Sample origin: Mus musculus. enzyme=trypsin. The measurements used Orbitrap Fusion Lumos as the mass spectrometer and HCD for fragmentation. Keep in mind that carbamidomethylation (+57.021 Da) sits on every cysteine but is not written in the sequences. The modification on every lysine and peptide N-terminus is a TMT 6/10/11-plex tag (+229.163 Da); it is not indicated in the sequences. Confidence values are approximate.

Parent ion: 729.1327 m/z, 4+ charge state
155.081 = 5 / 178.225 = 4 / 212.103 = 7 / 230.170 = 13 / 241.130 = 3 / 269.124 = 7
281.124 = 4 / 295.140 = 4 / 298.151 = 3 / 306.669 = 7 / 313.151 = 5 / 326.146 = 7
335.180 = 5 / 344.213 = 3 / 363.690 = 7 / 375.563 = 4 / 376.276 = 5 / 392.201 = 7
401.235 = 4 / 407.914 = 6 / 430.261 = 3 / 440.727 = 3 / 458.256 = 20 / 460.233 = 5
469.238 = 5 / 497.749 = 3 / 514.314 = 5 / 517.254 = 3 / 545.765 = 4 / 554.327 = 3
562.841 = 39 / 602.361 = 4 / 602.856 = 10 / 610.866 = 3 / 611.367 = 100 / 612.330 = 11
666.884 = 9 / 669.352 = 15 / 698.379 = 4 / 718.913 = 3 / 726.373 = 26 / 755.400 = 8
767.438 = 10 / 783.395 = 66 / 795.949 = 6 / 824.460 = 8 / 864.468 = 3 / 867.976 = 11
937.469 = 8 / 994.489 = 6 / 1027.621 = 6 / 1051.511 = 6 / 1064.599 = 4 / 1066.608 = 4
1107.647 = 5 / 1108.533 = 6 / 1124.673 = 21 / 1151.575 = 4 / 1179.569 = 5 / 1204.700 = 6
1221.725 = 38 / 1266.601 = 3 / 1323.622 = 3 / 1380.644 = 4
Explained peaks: 376.276 (y1+) | 1027.621 (y9+) | 514.314 (y9++) | 1124.673 (y10+) | 562.841 (y10++) | 375.563 (y10+++) | 1221.725 (y11+) | 611.367 (y11++) | 407.914 (y11+++) | 718.913 (y13++) | 767.438 (y14++) | 795.949 (y15++) | 824.460 (y16++) | 867.976 (y17++) | 344.213 (b2+) | 401.235 (b3+) | 458.256 (b4+) | 612.330 (b6+) | 669.352 (b7+) | 726.373 (b8+) | 783.395 (b9+) | 937.469 (b11+) | 994.489 (b12+) | 1051.511 (b13+) | 1108.533 (b14+) | 1179.569 (b15+) | 1266.601 (b16+) | 1323.622 (b17+) | 1380.644 (b18+) | 1107.647 (y10-NH3+) | 554.327 (y10-NH3++) | 1204.700 (y11-NH3+) | 602.856 (y11-NH3++) | 666.884 (y12-NH3++) | 430.261 (a4+) | 698.379 (a8+) | 755.400 (a9+) | 1151.575 (a15+) | 155.081 (internal GP) | 212.103 (internal GGP) | 269.124 (internal GGGP) | 295.140 (internal PSQ-H2O) | 313.151 (internal PSQ) | 326.146 (internal PGGGG) | 230.170 (cleaved tag)
Peptide candidates:
1. GGGGPGGGGPGGGGASGGPSQPPGGGGPGIRK (99%)
Calculated monoisotopic mass: 2912.5007 Da
Precursor error: +0.3 ppm
Matched intensity: 87%
Bond coverage: 20 of 31
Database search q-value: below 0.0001
Observed mass: 2912.502 Da